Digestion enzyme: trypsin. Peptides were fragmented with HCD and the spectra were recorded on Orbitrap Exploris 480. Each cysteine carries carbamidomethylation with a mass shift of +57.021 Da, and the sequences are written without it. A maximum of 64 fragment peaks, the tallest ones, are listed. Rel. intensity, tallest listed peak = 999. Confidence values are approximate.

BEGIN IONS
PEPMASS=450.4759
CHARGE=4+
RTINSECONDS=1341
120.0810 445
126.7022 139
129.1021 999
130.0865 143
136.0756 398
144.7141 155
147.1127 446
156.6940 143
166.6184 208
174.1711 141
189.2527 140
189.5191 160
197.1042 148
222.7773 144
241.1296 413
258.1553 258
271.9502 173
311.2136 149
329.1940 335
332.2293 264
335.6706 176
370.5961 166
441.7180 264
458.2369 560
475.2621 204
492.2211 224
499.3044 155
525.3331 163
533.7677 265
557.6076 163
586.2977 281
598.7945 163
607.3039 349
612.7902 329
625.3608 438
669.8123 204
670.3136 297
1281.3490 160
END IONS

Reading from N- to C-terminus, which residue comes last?
K (lysine).

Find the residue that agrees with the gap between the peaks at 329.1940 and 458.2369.
For a gap of 129.0429, the match is glutamate (E), with residue mass 129.0426.

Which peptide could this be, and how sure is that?
TRAEQFYRGDNEGKK
P(correct): 99%
Lower-ranked matches: none

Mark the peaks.
147.11 (y1 +K), 332.23 (y3 +GK), 166.62 (y3²⁺), 533.77 (y9²⁺), 607.30 (y10²⁺ +F), 258.16 (b2 +TR), 329.19 (b3 +A), 458.24 (b4 +E), 586.30 (b5 +Q), 612.79 (b10²⁺), 669.81 (b11²⁺ +N), 129.10 (y1-H2O), 130.09 (y1-NH3), 598.79 (y10-NH3²⁺), 241.13 (b2-NH3), 492.22 (YRGD internal), 120.08 (F immonium), 136.08 (Y immonium), 670.31 (b11²⁺ M+1)